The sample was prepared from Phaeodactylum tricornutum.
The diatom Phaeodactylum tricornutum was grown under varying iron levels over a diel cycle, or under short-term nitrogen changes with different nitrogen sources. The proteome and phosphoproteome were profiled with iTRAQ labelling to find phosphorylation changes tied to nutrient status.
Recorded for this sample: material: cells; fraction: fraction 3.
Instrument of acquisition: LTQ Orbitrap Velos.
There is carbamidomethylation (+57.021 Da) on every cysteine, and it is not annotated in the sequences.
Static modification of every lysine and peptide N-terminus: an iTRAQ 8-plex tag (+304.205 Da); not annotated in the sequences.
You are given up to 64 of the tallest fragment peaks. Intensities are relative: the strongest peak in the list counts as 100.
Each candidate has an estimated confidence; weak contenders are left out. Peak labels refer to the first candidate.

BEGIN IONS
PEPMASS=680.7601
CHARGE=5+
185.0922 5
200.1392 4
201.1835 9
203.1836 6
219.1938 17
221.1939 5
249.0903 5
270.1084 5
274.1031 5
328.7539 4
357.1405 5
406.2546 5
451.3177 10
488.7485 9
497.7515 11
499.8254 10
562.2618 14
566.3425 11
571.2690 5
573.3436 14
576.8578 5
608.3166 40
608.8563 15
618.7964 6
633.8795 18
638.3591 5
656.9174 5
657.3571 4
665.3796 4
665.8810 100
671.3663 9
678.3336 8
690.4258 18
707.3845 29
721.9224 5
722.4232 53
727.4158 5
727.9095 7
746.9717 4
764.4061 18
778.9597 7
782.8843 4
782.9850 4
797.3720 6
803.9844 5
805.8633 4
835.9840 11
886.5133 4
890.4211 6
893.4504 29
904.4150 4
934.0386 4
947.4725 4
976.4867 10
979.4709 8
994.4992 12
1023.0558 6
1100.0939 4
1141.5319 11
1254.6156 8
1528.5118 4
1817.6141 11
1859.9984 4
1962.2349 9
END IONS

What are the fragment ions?
451.3177 y(1); 566.3425 y(2); 499.8254 y(3)(2+); 573.3436 y(4)(2+); 608.8563 y(5)(2+); 665.8810 y(6)(2+); 722.4232 y(7)(2+); 778.9597 y(8)(2+); 835.9840 y(9)(2+); 886.5133 y(10)(2+); 1023.0558 y(13)(2+); 406.2546 b(1); 608.3166 b(3); 707.3845 b(4); 764.4061 b(5); 893.4504 b(6); 994.4992 b(7); 1141.5319 b(8); 1254.6156 b(9); 576.8578 y(5)-CH4SO(2+); 633.8795 y(6)-CH4SO(2+); 690.4258 y(7)-CH4SO(2+); 746.9717 y(8)-CH4SO(2+); 803.9844 y(9)-CH4SO(2+); 976.4867 b(7)-H2O; 249.0903 internal TM[Oxidation]; 274.1031 internal TDG

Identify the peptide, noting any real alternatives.
TSDVGETM[Oxidation]LTDGTTNIINAM[Oxidation]KDK - 0.99

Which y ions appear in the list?
y1, y2, y3, y4, y5, y6, y7, y8, y9, y10 and y13.

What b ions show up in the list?
b1, b3, b4, b5, b6, b7, b8 and b9.